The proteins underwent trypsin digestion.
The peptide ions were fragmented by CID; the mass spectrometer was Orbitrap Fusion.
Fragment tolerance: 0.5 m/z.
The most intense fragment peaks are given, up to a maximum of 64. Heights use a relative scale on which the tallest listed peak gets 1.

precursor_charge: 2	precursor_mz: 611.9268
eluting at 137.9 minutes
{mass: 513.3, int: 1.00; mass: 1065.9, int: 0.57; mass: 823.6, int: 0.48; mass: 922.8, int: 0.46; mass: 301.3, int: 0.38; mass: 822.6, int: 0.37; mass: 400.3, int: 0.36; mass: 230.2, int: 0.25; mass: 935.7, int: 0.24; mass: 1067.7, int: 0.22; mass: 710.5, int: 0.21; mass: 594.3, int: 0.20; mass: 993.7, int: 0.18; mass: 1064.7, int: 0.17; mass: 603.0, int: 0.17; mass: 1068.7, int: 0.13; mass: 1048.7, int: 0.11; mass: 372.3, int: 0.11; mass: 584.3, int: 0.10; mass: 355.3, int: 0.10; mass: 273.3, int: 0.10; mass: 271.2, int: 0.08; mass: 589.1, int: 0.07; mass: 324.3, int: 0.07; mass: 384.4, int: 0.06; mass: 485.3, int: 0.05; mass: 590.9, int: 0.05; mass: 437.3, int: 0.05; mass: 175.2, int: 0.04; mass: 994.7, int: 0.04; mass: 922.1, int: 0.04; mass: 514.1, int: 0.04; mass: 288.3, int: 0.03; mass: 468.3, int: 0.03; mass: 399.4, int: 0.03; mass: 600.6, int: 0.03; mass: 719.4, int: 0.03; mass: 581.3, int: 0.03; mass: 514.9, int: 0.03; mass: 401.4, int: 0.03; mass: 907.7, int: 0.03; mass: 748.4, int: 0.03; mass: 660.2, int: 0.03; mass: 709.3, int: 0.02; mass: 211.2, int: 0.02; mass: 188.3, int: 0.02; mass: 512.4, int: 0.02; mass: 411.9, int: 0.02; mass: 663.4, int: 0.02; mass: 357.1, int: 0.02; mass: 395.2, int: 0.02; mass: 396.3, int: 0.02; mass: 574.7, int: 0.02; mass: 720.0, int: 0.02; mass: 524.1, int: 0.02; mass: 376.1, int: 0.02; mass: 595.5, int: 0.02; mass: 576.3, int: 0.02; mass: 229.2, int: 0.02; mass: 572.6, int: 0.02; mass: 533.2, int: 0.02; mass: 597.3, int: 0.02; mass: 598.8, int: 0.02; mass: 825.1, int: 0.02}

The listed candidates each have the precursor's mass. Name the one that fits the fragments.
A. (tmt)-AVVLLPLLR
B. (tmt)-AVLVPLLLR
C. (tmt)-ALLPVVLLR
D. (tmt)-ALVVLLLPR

(tmt)-AVLVPLLLR, labeled B. Ion types: b and y; matched: 11 for A, 14 for B, 8 for C and 7 for D.

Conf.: 0.99
Marked peaks: 175.2 -> y1, 271.2 -> y2-NH3, 273.3 -> a1, 288.3 -> y2, 301.3 -> b1, 372.3 -> a2, 400.3 -> b2, 485.3 -> a3, 513.3 -> b3, 603.0 -> p-H2O(2+), 710.5 -> y6, 822.6 -> b6, 823.6 -> y7, 907.7 -> a7, 922.8 -> y8, 935.7 -> b7, 1048.7 -> b8